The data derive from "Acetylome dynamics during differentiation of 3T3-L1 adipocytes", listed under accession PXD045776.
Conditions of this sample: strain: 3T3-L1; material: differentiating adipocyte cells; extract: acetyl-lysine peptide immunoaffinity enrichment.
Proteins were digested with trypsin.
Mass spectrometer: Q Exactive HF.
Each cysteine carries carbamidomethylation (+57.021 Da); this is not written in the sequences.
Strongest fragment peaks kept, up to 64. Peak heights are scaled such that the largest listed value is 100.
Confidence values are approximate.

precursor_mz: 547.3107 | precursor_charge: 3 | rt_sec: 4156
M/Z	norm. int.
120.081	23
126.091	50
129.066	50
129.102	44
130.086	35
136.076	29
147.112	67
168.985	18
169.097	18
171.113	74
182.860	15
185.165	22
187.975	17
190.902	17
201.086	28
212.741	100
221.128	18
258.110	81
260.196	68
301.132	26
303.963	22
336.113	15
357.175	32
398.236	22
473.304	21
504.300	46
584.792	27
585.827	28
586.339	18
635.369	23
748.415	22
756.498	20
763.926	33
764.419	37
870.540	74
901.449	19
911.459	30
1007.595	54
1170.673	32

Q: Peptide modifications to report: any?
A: Yes. To be listed: acetylation on K10.

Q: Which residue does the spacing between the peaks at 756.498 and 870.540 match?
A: A gap of 114.042 fits asparagine (N), residue mass 114.043.

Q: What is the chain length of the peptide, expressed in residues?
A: Peptide length = 14 residues.

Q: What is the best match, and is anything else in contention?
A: IGAEVYHNLK(+42.01)NVIK, 0.99

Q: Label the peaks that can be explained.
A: 147.112 (y1) | 260.196 (y2) | 473.304 (y4) | 756.498 (y6) | 870.540 (y7) | 1007.595 (y8) | 504.300 (y8^2) | 1170.673 (y9) | 585.827 (y9^2) | 635.369 (y10^2) | 763.926 (y13^2) | 171.113 (b2) | 129.102 (y1-18) | 130.086 (y1-17) | 129.066 (internal-GA) | 201.086 (internal-AE) | 258.110 (internal-GAE) | 301.132 (internal-YH) | 357.175 (internal-GAEV) | 126.091 (Imm-K(ac)-17) | 136.076 (Imm-Y)